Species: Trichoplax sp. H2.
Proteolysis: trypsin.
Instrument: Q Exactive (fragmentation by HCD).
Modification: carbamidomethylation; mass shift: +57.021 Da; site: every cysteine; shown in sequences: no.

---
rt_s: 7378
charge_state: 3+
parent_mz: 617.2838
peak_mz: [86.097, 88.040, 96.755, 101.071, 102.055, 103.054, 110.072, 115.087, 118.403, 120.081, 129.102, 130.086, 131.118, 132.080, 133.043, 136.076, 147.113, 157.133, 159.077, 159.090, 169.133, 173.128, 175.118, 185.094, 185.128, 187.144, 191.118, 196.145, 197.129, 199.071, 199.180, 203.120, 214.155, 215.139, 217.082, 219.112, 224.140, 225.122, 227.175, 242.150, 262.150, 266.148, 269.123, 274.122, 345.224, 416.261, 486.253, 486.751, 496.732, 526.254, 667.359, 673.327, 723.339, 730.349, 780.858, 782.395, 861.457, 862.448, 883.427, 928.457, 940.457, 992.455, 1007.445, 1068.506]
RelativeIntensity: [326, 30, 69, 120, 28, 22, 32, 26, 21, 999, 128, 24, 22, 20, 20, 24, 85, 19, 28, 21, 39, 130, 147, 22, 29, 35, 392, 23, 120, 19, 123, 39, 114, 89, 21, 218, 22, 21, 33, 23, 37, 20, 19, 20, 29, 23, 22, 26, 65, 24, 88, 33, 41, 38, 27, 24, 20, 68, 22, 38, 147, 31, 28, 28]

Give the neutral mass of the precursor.
1848.830 Da [(m/z − 1.00728) × 3].

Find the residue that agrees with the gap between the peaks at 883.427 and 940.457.
Difference 57.030, in line with glycine (G) (residue mass 57.021).

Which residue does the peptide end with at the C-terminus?
That is arginine (R).

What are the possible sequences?
FAADTEFQGTDHNLQR 90%

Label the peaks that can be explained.
86.097 [imm(L/I)]; 88.040 [imm(D)]; 101.071 [imm(Q)]; 102.055 [imm(E)]; 110.072 [imm(H)]; 120.081 [imm(F)]; 159.077 [int GT]; 175.118 [y1+]; 191.118 [a2+]; 199.071 [int DT-H2O]; 214.155 [int LQ-CO]; 217.082 [int DT]; 219.112 [b2+]; 242.150 [int LQ]; 262.150 [a3+]; 416.261 [y3+]; 526.254 [y9-NH3++]; 667.359 [y5+]; 723.339 [y12++]; 780.858 [y13++]; 782.395 [y6+]; 883.427 [y7+]; 940.457 [y8+]; 1068.506 [y9+]